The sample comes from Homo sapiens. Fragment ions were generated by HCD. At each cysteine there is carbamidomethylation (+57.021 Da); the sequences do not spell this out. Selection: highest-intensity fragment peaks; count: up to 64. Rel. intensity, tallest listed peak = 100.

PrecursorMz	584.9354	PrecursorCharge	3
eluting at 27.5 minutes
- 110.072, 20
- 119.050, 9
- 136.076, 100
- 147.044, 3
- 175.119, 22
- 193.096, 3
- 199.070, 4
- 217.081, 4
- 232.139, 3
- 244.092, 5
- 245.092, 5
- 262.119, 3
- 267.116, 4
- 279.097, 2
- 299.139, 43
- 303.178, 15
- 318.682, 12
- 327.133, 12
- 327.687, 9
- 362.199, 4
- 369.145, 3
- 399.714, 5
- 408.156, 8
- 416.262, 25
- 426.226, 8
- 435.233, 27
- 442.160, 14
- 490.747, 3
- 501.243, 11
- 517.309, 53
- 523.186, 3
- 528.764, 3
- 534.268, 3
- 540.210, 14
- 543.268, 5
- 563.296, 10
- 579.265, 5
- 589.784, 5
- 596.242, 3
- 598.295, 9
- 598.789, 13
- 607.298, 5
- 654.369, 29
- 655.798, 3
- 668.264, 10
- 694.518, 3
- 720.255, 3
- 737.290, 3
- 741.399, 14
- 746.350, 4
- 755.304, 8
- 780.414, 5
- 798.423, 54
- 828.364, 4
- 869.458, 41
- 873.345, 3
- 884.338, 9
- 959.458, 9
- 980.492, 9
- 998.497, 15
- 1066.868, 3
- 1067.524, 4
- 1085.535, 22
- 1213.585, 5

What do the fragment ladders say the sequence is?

Charge 3+ and m/z 584.9354 put the neutral mass of the precursor at 1751.784 Da.

y ladder, starting at 19.018 for water plus a proton, read from the C-terminus:
y1 175.119: +156.101 = R
y2 303.178: +128.059 = Q
y3 416.262: +113.084 = L/I
y4 517.309: +101.047 = T
y5 654.369: +137.060 = H
y6 741.399: +87.030 = S
y7 798.423: +57.024 = G
y8 869.458: +71.035 = A
y9 998.497: +129.039 = E
y10 1085.535: +87.038 = S
y11 1213.585: +128.050 = Q
MH+ minus the last y ion: 539.21 = a gap, not read here

b-ion series, N-terminus onward, starting at 1.007 (a proton):
b 540.210: +539.203 = a gap, not read here
b 668.264: +128.054 = Q
b 755.304: +87.040 = S
b 884.338: +129.034 = E

Result: <gap 539.203>QSEAGSHTLQR, incomplete where a mass is shown. Leu and Ile weigh the same, so both are written L.

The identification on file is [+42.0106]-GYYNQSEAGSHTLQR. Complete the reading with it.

The gap of 539.203 is [+42.0106]-GYYN, calculated 539.202.
Total: 1751.786 Da calculated, 1751.784 Da from the precursor.

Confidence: 99%
Fragment matches: 110.072 is Imm-H, 136.076 is Imm-Y, 175.119 is y1+, 199.070 is SE-H2O internal, 217.081 is SE internal, 245.092 is b2-H2O+, 299.139 is YY-CO internal, 303.178 is y2+, 318.682 is y5-H2O++, 327.133 is YY internal, 327.687 is y5++, 362.199 is y6-H2O++, 399.714 is y7++, 408.156 is b3-H2O+, 416.262 is y3+, 426.226 is y8-H2O++, 435.233 is y8++, 490.747 is y9-H2O++, 517.309 is y4+, 523.186 is b4-NH3+, 534.268 is y10-H2O++, 540.210 is b4+, 543.268 is y10++, 579.265 is precursor-NH3+++, 598.295 is y11-H2O++, 598.789 is y11-NH3++, 607.298 is y11++, 654.369 is y5+, 668.264 is b5+, 737.290 is b6-H2O+, 741.399 is y6+, 755.304 is b6+, 780.414 is y7-H2O+, 798.423 is y7+, 869.458 is y8+, 884.338 is b7+, 980.492 is y9-H2O+, 998.497 is y9+, 1067.524 is y10-H2O+, 1085.535 is y10+, 1213.585 is y11+